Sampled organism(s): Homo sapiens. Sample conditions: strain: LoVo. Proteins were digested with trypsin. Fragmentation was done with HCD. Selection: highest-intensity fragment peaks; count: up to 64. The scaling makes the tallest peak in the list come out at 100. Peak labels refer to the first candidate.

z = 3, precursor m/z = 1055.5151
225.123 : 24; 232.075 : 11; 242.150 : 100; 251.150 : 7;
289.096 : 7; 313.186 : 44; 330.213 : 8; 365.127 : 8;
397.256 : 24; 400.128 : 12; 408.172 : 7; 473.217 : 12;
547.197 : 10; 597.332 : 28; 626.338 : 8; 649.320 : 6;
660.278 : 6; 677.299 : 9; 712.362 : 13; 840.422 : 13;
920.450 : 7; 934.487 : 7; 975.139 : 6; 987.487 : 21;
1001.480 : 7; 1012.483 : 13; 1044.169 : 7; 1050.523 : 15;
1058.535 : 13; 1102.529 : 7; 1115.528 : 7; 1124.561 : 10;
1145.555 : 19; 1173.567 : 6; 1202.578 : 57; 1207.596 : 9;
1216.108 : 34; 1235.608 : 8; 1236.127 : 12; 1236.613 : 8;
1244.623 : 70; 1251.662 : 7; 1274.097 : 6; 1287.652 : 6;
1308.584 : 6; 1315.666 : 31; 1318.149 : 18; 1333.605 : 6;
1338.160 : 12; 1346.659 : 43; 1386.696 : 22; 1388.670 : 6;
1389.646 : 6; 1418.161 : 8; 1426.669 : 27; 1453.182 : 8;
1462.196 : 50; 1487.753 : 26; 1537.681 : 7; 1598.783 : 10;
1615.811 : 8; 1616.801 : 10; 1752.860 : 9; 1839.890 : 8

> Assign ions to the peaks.
225.123: b(2)-NH3; 232.075: int AC[Carbamidomethyl]; 242.150: b(2); 251.150: int HL; 289.096: int AC[Carbamidomethyl]G; 313.186: b(3); 365.127: int C[Carbamidomethyl]GF; 397.256: y(3); 473.217: b(4); 597.332: y(5); 649.320: y(12)-H2O^2; 660.278: b(6)-NH3; 677.299: b(6); 712.362: y(6); 840.422: y(7); 920.450: y(17)^2; 987.487: y(8); 1001.480: b(19)-H2O^2; 1050.523: y(19)^2; 1058.535: y(9); 1145.555: y(10); 1202.578: y(11); 1207.596: y(22)-NH3^2; 1216.108: y(22)^2; 1235.608: y(23)-H2O^2; 1244.623: y(23)^2; 1315.666: y(12); 1318.149: y(24)^2; 1338.160: y(25)-NH3^2; 1346.659: y(25)^2; 1386.696: y(13); 1418.161: y(26)-NH3^2; 1426.669: y(26)^2; 1453.182: b(27)^2; 1462.196: y(27)^2; 1487.753: y(14); 1598.783: y(15)-NH3; 1615.811: y(15); 1616.801: y(15) M+1; 1752.860: y(16); 1839.890: y(17)

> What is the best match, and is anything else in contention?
{"LQAC[Carbamidomethyl]GFGPSFFLSHQTALGSAFQDAEHLK": "99%"}

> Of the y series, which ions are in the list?
y3, y5, y6, y7, y8, y9, y10, y11, y12, y13, y14, y15, y16, y17, y19, y22, y23, y24, y25, y26 and y27.